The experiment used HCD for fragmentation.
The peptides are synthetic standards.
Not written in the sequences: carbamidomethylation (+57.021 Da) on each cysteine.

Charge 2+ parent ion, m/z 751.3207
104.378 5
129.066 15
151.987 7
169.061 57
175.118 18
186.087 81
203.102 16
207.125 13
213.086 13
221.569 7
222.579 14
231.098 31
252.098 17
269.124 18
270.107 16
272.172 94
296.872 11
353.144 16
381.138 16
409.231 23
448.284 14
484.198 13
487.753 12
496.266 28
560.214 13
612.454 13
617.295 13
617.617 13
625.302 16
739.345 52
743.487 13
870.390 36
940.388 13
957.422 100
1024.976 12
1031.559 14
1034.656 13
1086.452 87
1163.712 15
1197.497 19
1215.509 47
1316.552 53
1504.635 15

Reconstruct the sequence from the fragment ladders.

A neutral mass of 1500.627 Da follows from the precursor at m/z 751.3207 with charge 2+.

y ladder (C-terminus first), start = water + proton (19.018):
y1 175.118: +156.100 = R
y2 272.172: +97.054 = P
y3 409.231: +137.059 = H
y4 496.266: +87.035 = S
y5 625.302: +129.036 = E
y6 739.345: +114.043 = N
y7 870.390: +131.045 = M
y8 957.422: +87.032 = S
y9 1086.452: +129.030 = E
y10 1215.509: +129.057 = E
y11 1316.552: +101.043 = T
Intact peptide (MH+) less the final y ion: 185.08 = maybe A + N, or G + Q; order not shown

Sequence with mass gaps: [185.08 Da]TEESMNESHPR.

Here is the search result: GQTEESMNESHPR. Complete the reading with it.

The gap of 185.08 is GQ, calculated 185.080.
Peptide mass: 1500.626 Da (calculated).

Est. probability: 0.99
Annotated peaks: 175.118 y1 | 272.172 y2 | 409.231 y3 | 496.266 y4 | 625.302 y5 | 739.345 y6 | 870.390 y7 | 957.422 y8 | 1086.452 y9 | 1215.509 y10 | 1316.552 y11 | 186.087 b2 | 940.388 y8-NH3 | 1197.497 y10-H2O | 169.061 b2-NH3 | 269.124 b3-H2O | 270.107 b3-NH3 | 203.102 TE-CO internal | 213.086 TE-H2O internal | 231.098 TE internal